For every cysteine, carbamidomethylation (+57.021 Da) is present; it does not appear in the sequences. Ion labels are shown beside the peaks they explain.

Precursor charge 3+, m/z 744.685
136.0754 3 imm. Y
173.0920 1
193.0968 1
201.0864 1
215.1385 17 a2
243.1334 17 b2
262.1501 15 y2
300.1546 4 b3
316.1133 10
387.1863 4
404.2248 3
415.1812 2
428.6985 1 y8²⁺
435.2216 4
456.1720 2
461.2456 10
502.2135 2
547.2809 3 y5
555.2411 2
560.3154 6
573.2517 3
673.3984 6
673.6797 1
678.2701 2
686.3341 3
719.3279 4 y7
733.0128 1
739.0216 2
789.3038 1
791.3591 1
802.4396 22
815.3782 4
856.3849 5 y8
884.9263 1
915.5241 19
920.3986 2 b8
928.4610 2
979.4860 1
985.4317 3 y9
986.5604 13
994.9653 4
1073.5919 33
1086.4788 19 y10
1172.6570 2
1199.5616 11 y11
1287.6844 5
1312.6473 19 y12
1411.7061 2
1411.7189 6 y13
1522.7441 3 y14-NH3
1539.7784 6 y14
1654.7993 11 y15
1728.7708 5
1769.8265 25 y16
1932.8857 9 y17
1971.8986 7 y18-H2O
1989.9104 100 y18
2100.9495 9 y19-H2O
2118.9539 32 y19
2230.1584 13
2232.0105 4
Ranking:
1. IEGYDDQVLITEHGDLGN(deam)SR (98%)
PTMs: deamidation on N18
Calculated monoisotopic mass: 2231.0342 Da
Explained intensity: 62%
Cleavages seen: 15 of 19
Protein match: F-actin-capping protein subunit alpha-1 (Capza1, P47753)
Protein positions: 67-86
Observed mass: 2231.033 Da
Order not shown by the fragments: G14-D15, L16-N18, S19-R20

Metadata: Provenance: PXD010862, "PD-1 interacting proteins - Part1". Species of origin: Mus musculus. The study identifies proteins interacting with the coinhibitory receptor PD-1 in primary mouse CD4+ effector T cells by affinity purification of endogenously Twin-Strep-tagged PD-1 followed by mass spectrometry. Cells from PD-1-OST knock-in mice and from wild-type control mice were left unstimulated or treated with pervanadate for 2, 5 or 15 min, in three independent biological replicates. Sample conditions: material: CD4+ effector T cells; extract: Strep-Tactin affinity purification of PD-1 complexes. The protease used was trypsin. The spectra were recorded on Orbitrap Fusion Lumos. The peak lists were processed by MaxQuant, which moves fragments of known charge to their 1+ m/z.